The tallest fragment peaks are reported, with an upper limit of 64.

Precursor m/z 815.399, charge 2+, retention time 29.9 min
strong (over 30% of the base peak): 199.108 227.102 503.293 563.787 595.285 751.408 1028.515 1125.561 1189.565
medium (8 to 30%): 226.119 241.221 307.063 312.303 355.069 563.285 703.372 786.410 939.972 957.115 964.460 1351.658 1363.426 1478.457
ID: ITPEPGANM(+15.99)AELQSR 90%
Modifications: oxidation on M9; Matched intensity: 56%; Bond coverage: 4 of 14; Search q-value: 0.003; Taxon: Chlorobaculum tepidum; Order not shown by the fragments: I1-E4, P5-A7, N8-M9, A10-E11, L12-R15
Peaks accounted for: 226.119 is PGA internal; 503.293 is y4; 563.285 is y11-CH4SO++; 595.285 is y11++; 703.372 is y6; 786.410 is y7-CH4SO; 964.460 is y8; 1028.515 is y10-CH4SO; 1125.561 is y11-CH4SO; 1189.565 is y11; 1351.658 is y13-CH4SO

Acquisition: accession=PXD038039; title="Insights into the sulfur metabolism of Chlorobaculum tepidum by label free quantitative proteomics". Biological source: Chlorobaculum tepidum TLS. Digestion enzyme: trypsin. Fragmentation = HCD.